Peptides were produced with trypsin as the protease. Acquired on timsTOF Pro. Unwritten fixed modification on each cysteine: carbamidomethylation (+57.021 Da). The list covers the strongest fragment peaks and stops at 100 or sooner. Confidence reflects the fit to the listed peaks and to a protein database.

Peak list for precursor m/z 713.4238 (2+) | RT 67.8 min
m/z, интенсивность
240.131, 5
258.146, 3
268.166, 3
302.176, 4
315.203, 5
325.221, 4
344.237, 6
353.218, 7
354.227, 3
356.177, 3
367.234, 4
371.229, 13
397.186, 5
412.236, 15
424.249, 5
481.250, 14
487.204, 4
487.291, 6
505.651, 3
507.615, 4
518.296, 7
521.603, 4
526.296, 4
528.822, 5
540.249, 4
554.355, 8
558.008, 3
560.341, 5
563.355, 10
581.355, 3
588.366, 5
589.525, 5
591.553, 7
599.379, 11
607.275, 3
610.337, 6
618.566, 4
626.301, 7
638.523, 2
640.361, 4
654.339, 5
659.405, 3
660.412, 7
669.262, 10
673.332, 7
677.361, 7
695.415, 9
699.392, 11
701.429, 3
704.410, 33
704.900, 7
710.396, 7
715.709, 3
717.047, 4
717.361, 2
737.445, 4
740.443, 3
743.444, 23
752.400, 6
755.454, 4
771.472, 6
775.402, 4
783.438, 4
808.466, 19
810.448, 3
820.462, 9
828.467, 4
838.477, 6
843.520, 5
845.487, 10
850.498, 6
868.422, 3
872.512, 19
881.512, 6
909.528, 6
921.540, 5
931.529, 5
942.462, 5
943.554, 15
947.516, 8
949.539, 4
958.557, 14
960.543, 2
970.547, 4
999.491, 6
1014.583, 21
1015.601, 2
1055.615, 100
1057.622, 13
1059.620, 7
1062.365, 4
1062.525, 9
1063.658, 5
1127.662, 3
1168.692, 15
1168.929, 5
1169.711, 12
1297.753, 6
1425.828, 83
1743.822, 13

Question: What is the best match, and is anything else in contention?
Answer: EKLPLWAGVLATK
Confidence: secure, 99%

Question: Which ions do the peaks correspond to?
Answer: 240.13: b_2-H2O; 258.15: b_2; 302.18: y_3-NH3; 353.22: b_3-H2O; 371.23: b_3; 563.36: b_5-H2O; 581.36: b_5; 588.37: y_6; 640.36: b_12 2+; 659.41: y_7; 704.41: precursor-H2O 2+; 704.90: precursor-NH3 2+; 820.46: b_7-H2O; 828.47: y_8-NH3; 838.48: b_7; 845.49: y_8; 958.56: y_9; 1055.62: y_10; 1168.69: y_11; 1425.83: precursor

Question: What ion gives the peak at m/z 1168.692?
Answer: The signal at m/z 1168.692 is annotated y_11: the last 11 residues (LPLWAGVLATK), charge 1+.

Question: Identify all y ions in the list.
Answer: y6, y7, y8, y9, y10 and y11.

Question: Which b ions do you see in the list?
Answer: b2, b3, b5, b7 and b12.